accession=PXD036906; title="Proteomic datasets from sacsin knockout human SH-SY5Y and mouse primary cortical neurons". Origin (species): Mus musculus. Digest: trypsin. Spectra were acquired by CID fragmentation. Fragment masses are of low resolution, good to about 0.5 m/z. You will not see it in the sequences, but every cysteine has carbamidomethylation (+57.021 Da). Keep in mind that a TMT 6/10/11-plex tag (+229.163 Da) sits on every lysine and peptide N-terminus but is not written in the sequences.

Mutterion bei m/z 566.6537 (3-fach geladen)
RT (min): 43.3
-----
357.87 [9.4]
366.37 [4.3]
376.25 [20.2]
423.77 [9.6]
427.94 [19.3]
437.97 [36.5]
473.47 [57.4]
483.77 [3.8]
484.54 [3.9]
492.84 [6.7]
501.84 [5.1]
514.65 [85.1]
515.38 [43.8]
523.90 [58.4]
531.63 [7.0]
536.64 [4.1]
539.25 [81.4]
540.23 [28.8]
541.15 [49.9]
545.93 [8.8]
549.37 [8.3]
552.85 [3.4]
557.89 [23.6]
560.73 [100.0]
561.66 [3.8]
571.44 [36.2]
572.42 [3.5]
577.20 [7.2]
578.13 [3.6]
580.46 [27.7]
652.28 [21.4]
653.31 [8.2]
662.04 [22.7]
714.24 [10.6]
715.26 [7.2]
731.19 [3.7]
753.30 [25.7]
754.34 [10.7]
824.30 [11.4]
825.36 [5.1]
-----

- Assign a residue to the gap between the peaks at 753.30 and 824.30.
  Observed 71.00, residue mass 71.04, matched to alanine (A).

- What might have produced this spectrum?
  TFVHCATIYK
Posterior probability: 0.99
Next best: none

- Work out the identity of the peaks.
  357.87 b4^2+; 376.25 y1; 437.97 b5^2+; 473.47 b6^2+; 483.77 y6-H2O^2+; 492.84 y6^2+; 514.65 b7-H2O^2+; 523.90 b7^2+; 539.25 y2; 540.23 y2 13C; 560.73 precursor-H2O^3+; 577.20 b3; 578.13 b3 13C; 580.46 b8^2+; 652.28 y3; 653.31 y3 13C; 662.04 b9^2+; 714.24 b4; 753.30 y4; 754.34 y4 13C; 824.30 y5; 825.36 y5 13C